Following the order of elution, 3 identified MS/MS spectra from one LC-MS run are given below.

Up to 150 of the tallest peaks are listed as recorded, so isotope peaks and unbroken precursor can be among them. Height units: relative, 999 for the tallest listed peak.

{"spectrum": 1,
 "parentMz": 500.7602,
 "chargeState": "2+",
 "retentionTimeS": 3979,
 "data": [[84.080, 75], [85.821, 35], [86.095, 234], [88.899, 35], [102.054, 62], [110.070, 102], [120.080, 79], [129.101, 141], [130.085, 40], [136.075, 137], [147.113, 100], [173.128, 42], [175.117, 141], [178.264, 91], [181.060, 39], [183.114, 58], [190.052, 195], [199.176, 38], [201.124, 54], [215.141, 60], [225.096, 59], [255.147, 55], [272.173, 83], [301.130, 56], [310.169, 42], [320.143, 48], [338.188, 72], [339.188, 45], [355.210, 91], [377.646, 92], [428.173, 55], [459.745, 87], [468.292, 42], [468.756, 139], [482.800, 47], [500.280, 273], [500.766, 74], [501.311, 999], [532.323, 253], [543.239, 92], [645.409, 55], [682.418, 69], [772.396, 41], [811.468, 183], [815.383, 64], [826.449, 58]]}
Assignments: y1 at 147.113, y3 at 355.210, y4 at 468.292, y6 at 682.418, y7 at 811.468, b1 at 190.052, y1-18 at 129.101, y1-17 at 130.085, y2-17 at 201.124, y3-17 at 338.188, imm K-17 at 84.080, imm L/I at 86.095, imm E at 102.054, imm H at 110.070
Likeliest peptide: (ac)-M(ox)ETLLHAK
Probability correct: 99%

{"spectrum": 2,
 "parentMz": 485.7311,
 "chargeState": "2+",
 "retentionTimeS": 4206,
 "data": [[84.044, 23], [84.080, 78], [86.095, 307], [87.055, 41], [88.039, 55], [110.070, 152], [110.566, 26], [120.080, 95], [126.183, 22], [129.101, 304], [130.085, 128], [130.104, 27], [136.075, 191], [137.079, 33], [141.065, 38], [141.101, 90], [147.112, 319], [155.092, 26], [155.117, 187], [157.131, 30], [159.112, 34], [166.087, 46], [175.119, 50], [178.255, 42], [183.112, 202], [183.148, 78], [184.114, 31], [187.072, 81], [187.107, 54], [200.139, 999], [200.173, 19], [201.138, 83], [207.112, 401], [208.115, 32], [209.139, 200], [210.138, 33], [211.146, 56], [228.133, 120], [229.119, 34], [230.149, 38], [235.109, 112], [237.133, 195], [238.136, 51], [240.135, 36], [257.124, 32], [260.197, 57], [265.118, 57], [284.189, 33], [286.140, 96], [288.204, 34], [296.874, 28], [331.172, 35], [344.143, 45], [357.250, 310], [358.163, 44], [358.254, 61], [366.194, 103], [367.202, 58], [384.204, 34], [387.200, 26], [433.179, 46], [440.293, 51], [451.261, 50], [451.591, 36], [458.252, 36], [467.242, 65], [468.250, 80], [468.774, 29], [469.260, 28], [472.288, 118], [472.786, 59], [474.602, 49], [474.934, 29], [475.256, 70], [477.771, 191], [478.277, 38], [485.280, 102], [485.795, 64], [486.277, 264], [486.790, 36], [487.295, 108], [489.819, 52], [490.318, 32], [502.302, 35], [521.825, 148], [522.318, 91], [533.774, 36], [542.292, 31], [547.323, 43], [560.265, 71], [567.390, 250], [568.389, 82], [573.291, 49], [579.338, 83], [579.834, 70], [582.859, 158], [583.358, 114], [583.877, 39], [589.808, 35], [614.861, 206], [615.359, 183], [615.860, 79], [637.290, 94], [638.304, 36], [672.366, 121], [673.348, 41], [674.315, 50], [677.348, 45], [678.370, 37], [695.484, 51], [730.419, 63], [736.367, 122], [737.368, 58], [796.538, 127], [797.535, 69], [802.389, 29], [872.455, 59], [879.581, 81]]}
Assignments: y1 at 147.112, y2 at 260.197, y5 at 637.290, y6 at 736.367, b2 at 235.109, y1-18 at 129.101, y1-17 at 130.085, y5-64 at 573.291, a2 at 207.112, imm K-17 at 84.080, imm L/I at 86.095, imm D at 88.039, imm F at 120.080, y1-18 13C at 130.104, a2 13C at 208.115, y6 13C at 737.368
Likeliest peptide: SFVDDM(ox)LK
Probability correct: 95%
Likely also present: NIADVM(ox)TKPLPIK, 3+, precursor 485.95. Ions: b2 at 228.133, y3 at 357.250, y5 at 567.390, y6 at 695.484, y7 at 796.538

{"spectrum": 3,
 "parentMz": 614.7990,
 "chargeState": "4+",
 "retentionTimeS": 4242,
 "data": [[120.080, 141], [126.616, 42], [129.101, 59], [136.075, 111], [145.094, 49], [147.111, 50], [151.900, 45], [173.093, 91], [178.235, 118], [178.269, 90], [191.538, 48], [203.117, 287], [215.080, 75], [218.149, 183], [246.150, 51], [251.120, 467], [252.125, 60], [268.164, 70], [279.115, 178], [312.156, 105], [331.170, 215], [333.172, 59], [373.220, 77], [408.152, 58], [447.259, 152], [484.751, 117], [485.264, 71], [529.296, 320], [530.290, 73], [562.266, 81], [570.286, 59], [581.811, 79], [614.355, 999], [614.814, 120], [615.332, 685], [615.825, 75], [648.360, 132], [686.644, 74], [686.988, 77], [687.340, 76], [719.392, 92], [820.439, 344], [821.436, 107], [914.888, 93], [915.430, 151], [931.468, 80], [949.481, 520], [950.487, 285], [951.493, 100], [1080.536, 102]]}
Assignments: y1 at 147.111, y2 at 218.149, y3 at 333.172, y5 at 529.296, y10^2 at 562.266, y17^3 at 686.644, b2 at 173.093, b15^2 at 914.888, y1-18 at 129.101, b3-18 at 268.164, a2 at 145.094, internal PVD at 312.156, imm F at 120.080, imm Y at 136.075
Likeliest peptide: ATLIHEDDFYKHDNEVPVDAK
Probability correct: 90%

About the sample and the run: The sample: organism: Saccharomyces cerevisiae. Protein cleavage by trypsin. Fragmentation mode: HCD.